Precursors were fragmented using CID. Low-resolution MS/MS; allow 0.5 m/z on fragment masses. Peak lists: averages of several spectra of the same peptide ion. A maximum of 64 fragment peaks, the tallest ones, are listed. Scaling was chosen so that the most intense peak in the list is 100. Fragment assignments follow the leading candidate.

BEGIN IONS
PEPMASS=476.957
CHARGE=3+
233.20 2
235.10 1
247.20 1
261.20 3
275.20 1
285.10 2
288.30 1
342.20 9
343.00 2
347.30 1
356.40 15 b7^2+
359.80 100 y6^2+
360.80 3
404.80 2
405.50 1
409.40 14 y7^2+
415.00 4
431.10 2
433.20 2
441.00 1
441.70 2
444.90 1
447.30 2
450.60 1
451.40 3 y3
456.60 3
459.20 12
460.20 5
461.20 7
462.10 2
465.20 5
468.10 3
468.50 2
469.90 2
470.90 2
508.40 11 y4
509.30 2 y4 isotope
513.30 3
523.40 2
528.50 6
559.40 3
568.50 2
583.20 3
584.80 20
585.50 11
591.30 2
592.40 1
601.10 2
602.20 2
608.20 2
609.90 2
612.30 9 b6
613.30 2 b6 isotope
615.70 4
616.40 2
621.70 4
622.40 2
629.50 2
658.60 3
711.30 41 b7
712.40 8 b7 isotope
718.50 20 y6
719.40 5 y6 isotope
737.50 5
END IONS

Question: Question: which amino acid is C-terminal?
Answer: Arginine, i.e. R.

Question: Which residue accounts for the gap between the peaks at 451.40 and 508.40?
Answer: Measured gap 57.00 versus residue mass 57.02: a match to glycine (G).

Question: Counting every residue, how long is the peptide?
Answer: Length: 13 residues.

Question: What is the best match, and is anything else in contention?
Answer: AKELGLVPLGYLR (prob. 0.99)

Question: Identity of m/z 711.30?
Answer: m/z 711.30 = b7; the first 7 residues (AKELGLV), charge 1+.